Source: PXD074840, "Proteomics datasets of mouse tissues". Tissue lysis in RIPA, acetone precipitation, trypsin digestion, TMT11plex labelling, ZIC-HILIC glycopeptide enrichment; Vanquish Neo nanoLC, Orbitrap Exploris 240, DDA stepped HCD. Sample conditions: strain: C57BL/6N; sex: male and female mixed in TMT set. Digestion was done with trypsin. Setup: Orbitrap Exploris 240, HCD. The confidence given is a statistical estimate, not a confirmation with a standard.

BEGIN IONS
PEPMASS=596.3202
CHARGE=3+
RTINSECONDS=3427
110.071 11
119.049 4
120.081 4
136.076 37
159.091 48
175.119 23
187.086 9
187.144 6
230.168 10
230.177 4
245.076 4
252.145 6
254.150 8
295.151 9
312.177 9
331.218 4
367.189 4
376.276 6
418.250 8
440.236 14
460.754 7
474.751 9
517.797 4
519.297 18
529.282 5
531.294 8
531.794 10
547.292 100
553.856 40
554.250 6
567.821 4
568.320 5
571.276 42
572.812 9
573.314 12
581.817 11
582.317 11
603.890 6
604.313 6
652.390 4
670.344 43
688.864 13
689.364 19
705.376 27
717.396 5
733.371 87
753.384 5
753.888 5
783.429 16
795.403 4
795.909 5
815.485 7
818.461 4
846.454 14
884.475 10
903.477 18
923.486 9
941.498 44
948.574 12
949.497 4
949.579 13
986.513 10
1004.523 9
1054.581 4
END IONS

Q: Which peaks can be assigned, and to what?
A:
- immonium H, 110.071
- immonium W, 159.091
- y1, 175.119
- whole tag, 230.168
- y2-NH3, 295.151
- y2, 312.177
- b1, 331.218
- b2, 418.250
- y3, 440.236
- a3, 519.297
- b3-H2O, 529.282
- b3, 547.292
- y4-NH3, 554.250
- y4, 571.276
- y5, 670.344
- a4, 705.376
- b4, 733.371
- y6, 783.429
- a5, 818.461
- b5, 846.454
- y7, 884.475
- b6, 903.477
- y8-H2O, 923.486
- y8, 941.498
- b7-H2O, 986.513
- b7, 1004.523
- y9, 1054.581

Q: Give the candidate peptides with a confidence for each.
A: [TMT6plex]-TSEWIGTLVMQHR
ID confidence: almost certain

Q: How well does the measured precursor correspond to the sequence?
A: The calculated m/z is 596.3206, so the error is -0.6 ppm.

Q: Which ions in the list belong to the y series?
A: y1, y2, y3, y4, y5, y6, y7, y8 and y9.

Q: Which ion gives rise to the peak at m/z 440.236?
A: What appears at m/z 440.236 is y3, namely the last 3 residues (QHR), charge 1+.